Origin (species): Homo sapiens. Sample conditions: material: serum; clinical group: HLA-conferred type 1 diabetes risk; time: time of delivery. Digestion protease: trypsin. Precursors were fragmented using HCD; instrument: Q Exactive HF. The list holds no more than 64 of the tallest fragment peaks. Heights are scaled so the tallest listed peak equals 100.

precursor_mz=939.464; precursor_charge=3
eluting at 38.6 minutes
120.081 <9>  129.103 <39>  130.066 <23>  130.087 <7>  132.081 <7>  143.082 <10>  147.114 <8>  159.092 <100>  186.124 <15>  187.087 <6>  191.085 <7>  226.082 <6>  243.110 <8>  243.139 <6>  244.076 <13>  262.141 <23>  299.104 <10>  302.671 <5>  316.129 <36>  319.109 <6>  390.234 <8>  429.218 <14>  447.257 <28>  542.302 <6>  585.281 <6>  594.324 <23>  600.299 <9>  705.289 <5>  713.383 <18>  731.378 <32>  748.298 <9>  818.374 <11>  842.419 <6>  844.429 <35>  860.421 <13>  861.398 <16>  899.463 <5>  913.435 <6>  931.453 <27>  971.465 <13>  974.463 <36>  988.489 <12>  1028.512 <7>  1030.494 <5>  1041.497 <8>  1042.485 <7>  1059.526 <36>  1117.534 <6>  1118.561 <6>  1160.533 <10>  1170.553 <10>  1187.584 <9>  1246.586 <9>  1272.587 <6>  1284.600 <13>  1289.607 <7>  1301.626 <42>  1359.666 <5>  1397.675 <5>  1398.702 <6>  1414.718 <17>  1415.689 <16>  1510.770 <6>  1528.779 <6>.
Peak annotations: 159.092 [immonium W], 1301.626 [y11], 129.103 [y1-H2O], 316.129 [internal-WE], 1059.526 [y9], 974.463 [b9], 731.378 [y6], 447.257 [y4], 594.324 [y5], 262.141 [y2], 713.383 [y6-H2O], 1414.718 [y12], 186.124 [internal-GK], 429.218 [internal-IWE], 860.421 [y7], 1284.600 [y11-NH3], 244.076 [b2-H2O], 971.465 [y8-NH3], 988.489 [y8], 1170.553 [y10-NH3], 1160.533 [b10], 748.298 [b7], 1187.584 [y10], 120.081 [immonium F], 243.110 [internal-NQ], 147.114 [y1], 390.234 [y3], 1042.485 [y9-NH3], 130.087 [y1-NH3], 319.109 [b3], 842.419 [y7-H2O], 542.302 [internal-LIWE], 1510.770 [y13-NH3], 1397.675 [y12-NH3]
Potential peptides: {"[Carbamyl]-SMGGKEDLIWELLNQAQEHFGKDK": 0.85}
Chemical formula: C123H190N34O40S
Calculated monoisotopic mass: 2815.3599 Da
Explained intensity: 69%
Cleavages seen: 16 of 23
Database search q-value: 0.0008
Source protein: Serotransferrin (TF, P02787)
Position in protein: 274-297
Neutral mass: 2815.370 Da